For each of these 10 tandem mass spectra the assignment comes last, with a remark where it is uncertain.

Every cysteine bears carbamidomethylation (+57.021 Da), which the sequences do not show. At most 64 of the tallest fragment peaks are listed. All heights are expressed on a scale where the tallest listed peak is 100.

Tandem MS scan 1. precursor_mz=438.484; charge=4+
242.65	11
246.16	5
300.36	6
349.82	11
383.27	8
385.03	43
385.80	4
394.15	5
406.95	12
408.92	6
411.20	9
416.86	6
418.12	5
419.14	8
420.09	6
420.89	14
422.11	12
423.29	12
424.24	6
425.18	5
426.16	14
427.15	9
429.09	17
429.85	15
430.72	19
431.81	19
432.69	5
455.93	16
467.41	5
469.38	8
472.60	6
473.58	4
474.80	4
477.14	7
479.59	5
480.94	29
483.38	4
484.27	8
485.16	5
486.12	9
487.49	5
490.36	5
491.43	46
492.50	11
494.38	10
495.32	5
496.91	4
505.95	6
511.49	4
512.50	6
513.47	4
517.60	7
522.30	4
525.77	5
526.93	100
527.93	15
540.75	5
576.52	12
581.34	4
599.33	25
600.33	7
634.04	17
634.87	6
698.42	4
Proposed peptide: RRPAEAASAAAVDTHAR via the M+1 peak
Probability correct: 0.90
Runners-up: n/a
Peak assignments: y2 (246.16), y3 (383.27), y4 (484.27), y4^2 (242.65), y5 (599.33), y6 (698.42), y6^2 (349.82), y8^2 (420.89), b9^2 (455.93), b10^2 (491.43), b11^2 (526.93), b12^2 (576.52), b13^2 (634.04), b12^3 or y7^2 (385.03), y5 isotope (600.33)

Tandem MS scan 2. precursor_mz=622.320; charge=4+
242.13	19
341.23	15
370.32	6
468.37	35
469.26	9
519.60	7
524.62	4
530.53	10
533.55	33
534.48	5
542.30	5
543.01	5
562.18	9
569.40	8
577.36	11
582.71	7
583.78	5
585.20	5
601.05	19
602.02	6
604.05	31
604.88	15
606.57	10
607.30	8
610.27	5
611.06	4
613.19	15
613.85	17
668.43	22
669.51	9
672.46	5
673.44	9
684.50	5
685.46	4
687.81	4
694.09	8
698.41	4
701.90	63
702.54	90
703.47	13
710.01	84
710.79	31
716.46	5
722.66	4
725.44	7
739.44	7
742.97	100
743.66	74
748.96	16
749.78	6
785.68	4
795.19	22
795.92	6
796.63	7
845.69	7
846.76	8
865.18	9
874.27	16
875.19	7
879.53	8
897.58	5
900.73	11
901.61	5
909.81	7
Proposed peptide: LQVPMVAGTWPAAWM[Oxidation]LPTTDKR via the M+1 peak
Probability correct: 0.85
Runners-up: n/a
Peak assignments: y12^2 (701.90), y12^3 (468.37), y13^2 (795.19), y13^3 (530.53), y14^2 (845.69), y15^2 (874.27), y20^3 (748.96), b2 (242.13), b3 (341.23), b5 (569.40), b6 (668.43), b7 (739.44), b8 (796.63), b9 (897.58), b9-H2O (879.53), b6 isotope (669.51)

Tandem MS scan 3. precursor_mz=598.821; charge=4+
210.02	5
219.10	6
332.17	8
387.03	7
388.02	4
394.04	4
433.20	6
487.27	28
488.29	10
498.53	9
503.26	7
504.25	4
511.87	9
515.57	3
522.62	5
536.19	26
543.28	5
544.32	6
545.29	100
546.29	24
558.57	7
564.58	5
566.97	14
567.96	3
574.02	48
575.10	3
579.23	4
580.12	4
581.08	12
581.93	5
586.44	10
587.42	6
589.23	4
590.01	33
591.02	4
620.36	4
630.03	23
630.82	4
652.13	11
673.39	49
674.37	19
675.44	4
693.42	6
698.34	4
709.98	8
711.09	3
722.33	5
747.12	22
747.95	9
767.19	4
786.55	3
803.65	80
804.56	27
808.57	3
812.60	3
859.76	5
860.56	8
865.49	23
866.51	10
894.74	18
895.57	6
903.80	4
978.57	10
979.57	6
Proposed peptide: KLIEALCAEHNVNLISVPENK via the M+1 peak
Probability correct: 0.30
Runners-up: n/a
Peak assignments: y4 (487.27), y5 (586.44), y6 (673.39), y7 (786.55), b14^2 (803.65), b14^3 (536.19), b15^3 (574.02), b16-H2O^2 (894.74), y13^3 or b13^3 (498.53), y13^2 or b13^2 (747.12), y4 isotope (488.29), y6 isotope (674.37)

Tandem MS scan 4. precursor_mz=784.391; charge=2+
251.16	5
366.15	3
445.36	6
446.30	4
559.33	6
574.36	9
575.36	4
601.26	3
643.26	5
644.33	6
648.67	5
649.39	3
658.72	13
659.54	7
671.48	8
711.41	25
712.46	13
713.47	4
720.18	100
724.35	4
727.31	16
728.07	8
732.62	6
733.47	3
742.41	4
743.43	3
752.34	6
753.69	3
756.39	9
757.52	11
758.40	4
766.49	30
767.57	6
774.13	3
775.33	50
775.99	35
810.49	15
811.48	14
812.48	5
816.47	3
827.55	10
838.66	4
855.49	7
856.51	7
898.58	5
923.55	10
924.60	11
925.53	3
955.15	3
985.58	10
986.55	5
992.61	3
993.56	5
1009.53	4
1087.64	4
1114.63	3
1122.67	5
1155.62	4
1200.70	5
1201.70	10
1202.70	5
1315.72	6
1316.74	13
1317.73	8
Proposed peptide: LHDNYIVHEAAQR via the M+2 peak
Probability correct: 0.50
Runners-up: LHDN[Deamidated]YIVHEAAQR via the M+1 peak [0.30]; LHDNYIVHEAAQ[Deamidated]R via the M+1 peak [0.20]
Peak assignments under the best match: y4 (445.36), y5 (574.36), y6 (711.41), y7 (810.49), y8 (923.55), y10 (1200.70), y11 (1315.72), y11^2 (658.72), y12^2 (727.31), b2 (251.16), b3 (366.15), b5 (643.26), b6 (756.39), b7 (855.49), b8 (992.61), a7 (827.55), precursor-NH3^2 (775.33), y5 isotope (575.36), y6 isotope (712.46)

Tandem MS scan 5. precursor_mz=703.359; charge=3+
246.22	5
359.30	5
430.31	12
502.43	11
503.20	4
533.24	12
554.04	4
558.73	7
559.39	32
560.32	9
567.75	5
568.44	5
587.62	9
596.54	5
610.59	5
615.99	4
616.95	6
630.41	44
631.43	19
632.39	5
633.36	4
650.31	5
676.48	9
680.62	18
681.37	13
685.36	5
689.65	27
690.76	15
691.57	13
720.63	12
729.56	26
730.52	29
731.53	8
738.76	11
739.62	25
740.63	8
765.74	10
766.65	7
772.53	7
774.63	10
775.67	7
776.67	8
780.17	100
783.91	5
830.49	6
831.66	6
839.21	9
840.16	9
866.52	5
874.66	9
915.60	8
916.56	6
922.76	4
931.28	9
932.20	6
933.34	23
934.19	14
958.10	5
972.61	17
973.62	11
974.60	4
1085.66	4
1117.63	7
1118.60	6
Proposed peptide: QLWQAQHELGGEVAEALAR via the M+2 peak
Probability correct: 0.95
Runners-up: n/a
Peak assignments: y2 (246.22), y3 (359.30), y4 (430.31), y5 (559.39), y6 (630.41), y7 (729.56), y9 (915.60), y10 (972.61), y11 (1085.66), y13^2 (676.48), y16^2 (840.16), y17^2 (933.34), b9^2 (567.75), b10^2 (596.54), b12^2 (689.65), b13^2 (738.76), b14^2 (774.63), b15^2 (839.21), b16^2 (874.66), b17^2 (931.28), b9-NH3 (1117.63), b12-H2O^2 (680.62), y5 isotope (560.32), y6 isotope (631.43), y9 isotope (916.56), y10 isotope (973.62), b9-NH3 isotope (1118.60)

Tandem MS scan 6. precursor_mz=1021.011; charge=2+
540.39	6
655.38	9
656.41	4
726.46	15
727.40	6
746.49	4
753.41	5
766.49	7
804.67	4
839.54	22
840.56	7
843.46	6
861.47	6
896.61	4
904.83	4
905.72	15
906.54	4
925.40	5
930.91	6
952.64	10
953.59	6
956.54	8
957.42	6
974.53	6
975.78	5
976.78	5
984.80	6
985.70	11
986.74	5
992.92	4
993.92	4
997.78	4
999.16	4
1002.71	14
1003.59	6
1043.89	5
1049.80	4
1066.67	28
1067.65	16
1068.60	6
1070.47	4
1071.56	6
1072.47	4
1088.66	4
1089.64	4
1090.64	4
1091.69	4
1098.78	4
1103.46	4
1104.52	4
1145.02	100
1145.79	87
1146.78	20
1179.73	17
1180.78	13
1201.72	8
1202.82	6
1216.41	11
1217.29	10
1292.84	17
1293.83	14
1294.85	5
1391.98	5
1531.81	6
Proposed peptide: TESDSEVLLNILADEVHR via the M+1 peak
Probability correct: 0.99
Runners-up: n/a
Peak assignments: y4 (540.39), y5 (655.38), y6 (726.46), y7 (839.54), y8 (952.64), y9 (1066.67), y10 (1179.73), y11 (1292.84), y12 (1391.98), y14^2 (804.67), y16^2 (905.72), b8 (861.47), b9 (974.53), b10 (1088.66), b11 (1201.72), b8-H2O (843.46), b9-H2O (956.54), b10-NH3 (1071.56), y5 isotope (656.41), y6 isotope (727.40), y7 isotope (840.56), y8 isotope (953.59), b9-H2O isotope (957.42), y9 isotope (1067.65), b10-NH3 isotope (1072.47), y10 isotope (1180.78), b11 isotope (1202.82), y11 isotope (1293.83)

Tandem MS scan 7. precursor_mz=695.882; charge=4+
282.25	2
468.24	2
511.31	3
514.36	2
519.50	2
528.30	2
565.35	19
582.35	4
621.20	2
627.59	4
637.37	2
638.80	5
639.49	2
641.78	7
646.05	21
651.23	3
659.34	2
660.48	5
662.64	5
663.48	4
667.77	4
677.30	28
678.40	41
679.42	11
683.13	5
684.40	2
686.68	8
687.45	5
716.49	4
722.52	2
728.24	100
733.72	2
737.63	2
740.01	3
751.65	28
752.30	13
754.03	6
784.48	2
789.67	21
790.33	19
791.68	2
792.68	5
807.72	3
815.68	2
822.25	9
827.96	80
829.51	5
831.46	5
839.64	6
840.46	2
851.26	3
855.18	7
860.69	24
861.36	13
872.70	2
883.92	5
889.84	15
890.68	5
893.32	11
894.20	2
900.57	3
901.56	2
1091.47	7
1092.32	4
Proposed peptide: LSVNNAPVAGRPELPNIHALGLELER via the M+1 peak
Probability correct: 0.98
Runners-up: n/a
Peak assignments: y5 (659.34), y6 (716.49), y7 (829.51), y8 (900.57), y20^3 (728.24), y21^3 (751.65), y22^3 (789.67), y24^3 (860.69), y25^3 (889.84), b16^2 (815.68), b6-NH3 (582.35), b7-H2O (678.40), b7-H2O isotope (679.42), y8 isotope (901.56)

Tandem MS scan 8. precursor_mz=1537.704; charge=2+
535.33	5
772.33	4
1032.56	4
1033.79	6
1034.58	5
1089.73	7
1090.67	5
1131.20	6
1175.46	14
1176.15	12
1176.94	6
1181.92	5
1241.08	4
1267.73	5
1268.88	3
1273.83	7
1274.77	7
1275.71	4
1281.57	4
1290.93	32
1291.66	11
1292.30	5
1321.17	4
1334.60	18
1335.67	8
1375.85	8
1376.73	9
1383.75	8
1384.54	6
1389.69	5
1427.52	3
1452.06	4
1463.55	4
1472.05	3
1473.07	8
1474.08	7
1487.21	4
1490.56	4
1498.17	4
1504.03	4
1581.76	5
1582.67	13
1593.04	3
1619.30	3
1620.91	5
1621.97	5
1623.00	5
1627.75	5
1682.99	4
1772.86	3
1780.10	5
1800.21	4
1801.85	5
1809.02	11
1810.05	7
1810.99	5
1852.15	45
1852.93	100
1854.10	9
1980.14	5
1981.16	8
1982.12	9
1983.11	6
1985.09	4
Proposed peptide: YCGIPSSNVDGDMKCDLAGPLSSLPAGYK via the M+2 peak
Probability correct: 0.35
Runners-up: YCGIPSSN[Deamidated]VDGDMKCDLAGPLSSLPAGYK via the M+1 peak [0.25]
Peak assignments under the best match: y5 (535.33), y10 (1032.56), y11 (1089.73), y13 (1273.83), y19 (1980.14), y11 isotope (1090.67)

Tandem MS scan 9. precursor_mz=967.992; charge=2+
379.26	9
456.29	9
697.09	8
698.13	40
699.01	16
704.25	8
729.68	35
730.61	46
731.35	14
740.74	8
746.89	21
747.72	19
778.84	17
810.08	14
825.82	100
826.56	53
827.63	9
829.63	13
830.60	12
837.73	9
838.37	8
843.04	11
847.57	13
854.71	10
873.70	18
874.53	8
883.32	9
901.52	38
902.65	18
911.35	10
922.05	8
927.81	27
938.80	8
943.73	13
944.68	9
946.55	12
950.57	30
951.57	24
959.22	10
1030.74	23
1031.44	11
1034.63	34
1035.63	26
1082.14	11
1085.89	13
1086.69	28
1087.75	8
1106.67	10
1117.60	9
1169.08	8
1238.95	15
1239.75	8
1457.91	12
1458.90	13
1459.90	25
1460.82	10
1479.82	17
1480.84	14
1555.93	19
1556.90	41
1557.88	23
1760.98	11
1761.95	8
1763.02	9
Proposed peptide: none found

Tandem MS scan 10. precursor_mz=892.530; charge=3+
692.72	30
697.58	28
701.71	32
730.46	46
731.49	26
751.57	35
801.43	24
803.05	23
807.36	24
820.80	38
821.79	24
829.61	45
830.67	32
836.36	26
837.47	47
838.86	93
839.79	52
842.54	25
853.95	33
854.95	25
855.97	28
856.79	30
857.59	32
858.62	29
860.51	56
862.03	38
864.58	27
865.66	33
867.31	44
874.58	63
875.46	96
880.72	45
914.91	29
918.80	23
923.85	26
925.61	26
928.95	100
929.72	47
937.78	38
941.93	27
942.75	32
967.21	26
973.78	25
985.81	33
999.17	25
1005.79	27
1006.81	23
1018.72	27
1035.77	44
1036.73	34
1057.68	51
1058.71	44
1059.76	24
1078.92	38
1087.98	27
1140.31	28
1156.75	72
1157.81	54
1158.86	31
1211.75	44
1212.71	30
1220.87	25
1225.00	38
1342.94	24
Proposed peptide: LNGIALRVPTPTVSVVDLVVQVEKK via the M+1 peak
Probability correct: 0.85
Runners-up: LN[Deamidated]GIALRVPTPTVSVVDLVVQVEKK [0.05]
Peak assignments under the best match: y6 (730.46), y7 (829.61), y8 (942.75), y9 (1057.68), y10 (1156.75), y12 (1342.94), y15^2 (820.80), b10 (1035.77), b17^2 (867.31), b18^2 (923.85), y8-NH3 (925.61), y6 isotope (731.49), b10 isotope (1036.73), y10 isotope (1157.81)

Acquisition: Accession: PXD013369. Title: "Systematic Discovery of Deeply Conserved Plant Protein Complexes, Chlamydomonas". The sample material stems from Chlamydomonas reinhardtii. Conditions of this sample: run type: fraction series; strain: UTEX 2337 (cell wall-less); material: whole cells; extract: nuclear extract (CelLytic PN kit); method: size exclusion fractionation (BioSep-SEC-s4000), Orbitrap Fusion; fraction: 34. The proteins underwent trypsin digestion. Low-resolution MS/MS; allow 0.5 m/z on fragment masses.